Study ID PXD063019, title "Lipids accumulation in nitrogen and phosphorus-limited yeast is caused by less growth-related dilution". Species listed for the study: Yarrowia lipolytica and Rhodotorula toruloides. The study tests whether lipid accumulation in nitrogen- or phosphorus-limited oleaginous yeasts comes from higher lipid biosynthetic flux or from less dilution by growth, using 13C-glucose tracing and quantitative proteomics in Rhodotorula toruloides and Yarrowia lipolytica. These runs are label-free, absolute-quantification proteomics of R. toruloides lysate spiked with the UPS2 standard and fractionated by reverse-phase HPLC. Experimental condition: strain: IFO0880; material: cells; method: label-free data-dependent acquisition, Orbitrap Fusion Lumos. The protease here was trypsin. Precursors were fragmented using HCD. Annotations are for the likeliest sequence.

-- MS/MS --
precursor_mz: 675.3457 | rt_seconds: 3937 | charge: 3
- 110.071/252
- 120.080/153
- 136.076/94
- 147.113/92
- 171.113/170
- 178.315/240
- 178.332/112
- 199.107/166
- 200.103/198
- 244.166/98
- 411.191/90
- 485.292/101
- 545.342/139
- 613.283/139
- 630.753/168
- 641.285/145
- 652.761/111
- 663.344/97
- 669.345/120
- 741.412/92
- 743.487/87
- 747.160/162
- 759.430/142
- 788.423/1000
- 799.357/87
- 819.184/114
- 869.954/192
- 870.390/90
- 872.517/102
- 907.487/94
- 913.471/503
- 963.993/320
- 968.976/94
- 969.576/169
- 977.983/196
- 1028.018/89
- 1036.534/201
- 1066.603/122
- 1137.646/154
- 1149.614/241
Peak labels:
y5 545.342
y7 743.487
y8 872.517
y10 1066.603
y11 1137.646
y14++ 788.423
y15++ 869.954
y16++ 913.471
y17++ 963.993
b2 199.107
b11++ 641.285
a2 171.113
parent-H2O+++ 669.345
immonium H 110.071
immonium Y 136.076
Likeliest peptide: PTSYPC(+125.05)IAGHEVVGTIVR
Confidence: 99%
Modifications: N-ethylmaleimide on C6
Elemental formula: C90H142N24O27S
Intensity explained: 51%
Bonds covered: 9 of 17
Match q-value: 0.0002